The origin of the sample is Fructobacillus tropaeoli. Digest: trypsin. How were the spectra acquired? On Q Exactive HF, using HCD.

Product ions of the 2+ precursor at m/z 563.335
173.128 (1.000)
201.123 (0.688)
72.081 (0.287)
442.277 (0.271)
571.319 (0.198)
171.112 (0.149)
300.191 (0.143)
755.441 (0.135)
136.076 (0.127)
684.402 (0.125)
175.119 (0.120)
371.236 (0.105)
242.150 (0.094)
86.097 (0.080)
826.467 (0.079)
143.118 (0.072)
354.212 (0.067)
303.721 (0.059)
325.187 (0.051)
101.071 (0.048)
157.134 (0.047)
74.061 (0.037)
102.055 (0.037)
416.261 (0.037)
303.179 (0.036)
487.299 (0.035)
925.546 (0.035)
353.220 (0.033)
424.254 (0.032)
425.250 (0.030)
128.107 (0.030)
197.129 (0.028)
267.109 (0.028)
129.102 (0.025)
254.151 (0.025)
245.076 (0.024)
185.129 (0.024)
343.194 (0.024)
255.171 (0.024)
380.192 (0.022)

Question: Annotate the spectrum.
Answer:
mz,ion
175.119,y1 +R
442.277,y4 +APV
571.319,y5 +E
925.546,y9
201.123,b2 +TV
300.191,b3 +V
354.212,y3-NH3
425.250,y4-NH3
353.220,b4-H2O
424.254,b5-H2O
74.061,a1
173.128,a2
143.118,internal VA-CO
157.134,internal AL-CO
171.112,internal VA
185.129,internal AL
197.129,internal PV
242.150,internal VAA
72.081,immonium V
86.097,immonium L/I
102.055,immonium E

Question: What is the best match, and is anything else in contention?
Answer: TVVAALEAPVR 0.99

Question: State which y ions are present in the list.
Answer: y1, y4, y5 and y9.

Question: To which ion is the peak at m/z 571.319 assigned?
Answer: The m/z 571.319 peak is y5, meaning the last 5 residues (EAPVR), charge 1+.

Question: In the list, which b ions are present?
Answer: b2 and b3.